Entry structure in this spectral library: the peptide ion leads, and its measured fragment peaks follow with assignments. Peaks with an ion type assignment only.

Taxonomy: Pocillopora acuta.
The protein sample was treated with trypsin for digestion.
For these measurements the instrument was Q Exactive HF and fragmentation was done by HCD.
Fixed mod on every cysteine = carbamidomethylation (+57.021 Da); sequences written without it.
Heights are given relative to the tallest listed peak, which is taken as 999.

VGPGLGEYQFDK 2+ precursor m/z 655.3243
Mz=102.0555 RelativeIntensity=74 label=E immonium
Mz=120.0808 RelativeIntensity=220 label=F immonium
Mz=127.0867 RelativeIntensity=165 label=internal-GP-CO
Mz=129.1022 RelativeIntensity=309 label=a2
Mz=130.0864 RelativeIntensity=101 label=y1-NH3
Mz=136.0756 RelativeIntensity=568 label=Y immonium
Mz=147.1127 RelativeIntensity=225 label=y1
Mz=155.0812 RelativeIntensity=490 label=internal-GP
Mz=157.0970 RelativeIntensity=81 label=b2
Mz=212.1025 RelativeIntensity=246 label=internal-GPG
Mz=262.1395 RelativeIntensity=158 label=y2
Mz=268.1644 RelativeIntensity=108 label=internal-PGL
Mz=292.1293 RelativeIntensity=101 label=internal-YQ
Mz=311.1719 RelativeIntensity=84 label=b4
Mz=325.1855 RelativeIntensity=135 label=internal-GPGL
Mz=409.2087 RelativeIntensity=260 label=y3
Mz=520.2368 RelativeIntensity=83 label=y4-NH3
Mz=537.2712 RelativeIntensity=81 label=y4
Mz=577.2783 RelativeIntensity=820 label=y10 2+
Mz=605.7891 RelativeIntensity=113 label=y11 2+
Mz=700.3290 RelativeIntensity=254 label=y5
Mz=829.3712 RelativeIntensity=106 label=y6
Mz=886.3922 RelativeIntensity=999 label=y7
Mz=999.4781 RelativeIntensity=260 label=y8
Mz=1056.4974 RelativeIntensity=605 label=y9
Mz=1153.5493 RelativeIntensity=84 label=y10
Mz=1210.5757 RelativeIntensity=87 label=y11
ID confidence: 99%

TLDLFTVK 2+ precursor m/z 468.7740
Mz=72.0814 RelativeIntensity=245 label=V immonium
Mz=74.0606 RelativeIntensity=143 label=a1
Mz=84.0813 RelativeIntensity=188 label=K-NH3 immonium
Mz=86.0969 RelativeIntensity=999 label=L/I immonium
Mz=120.0809 RelativeIntensity=399 label=F immonium
Mz=129.1023 RelativeIntensity=164 label=y1-H2O
Mz=130.0863 RelativeIntensity=51 label=y1-NH3
Mz=147.1127 RelativeIntensity=114 label=y1
Mz=187.1439 RelativeIntensity=749 label=a2
Mz=201.1233 RelativeIntensity=84 label=internal-TV
Mz=215.1386 RelativeIntensity=117 label=b2
Mz=229.1175 RelativeIntensity=63 label=internal-LD
Mz=233.1646 RelativeIntensity=181 label=internal-LF-CO
Mz=246.1811 RelativeIntensity=52 label=y2
Mz=261.1592 RelativeIntensity=93 label=internal-LF
Mz=347.2280 RelativeIntensity=56 label=y3
Mz=477.2328 RelativeIntensity=48 label=internal-DLFT
Mz=494.2968 RelativeIntensity=49 label=y4
Mz=607.3850 RelativeIntensity=48 label=y5
Mz=722.4075 RelativeIntensity=247 label=y6
ID confidence: 99%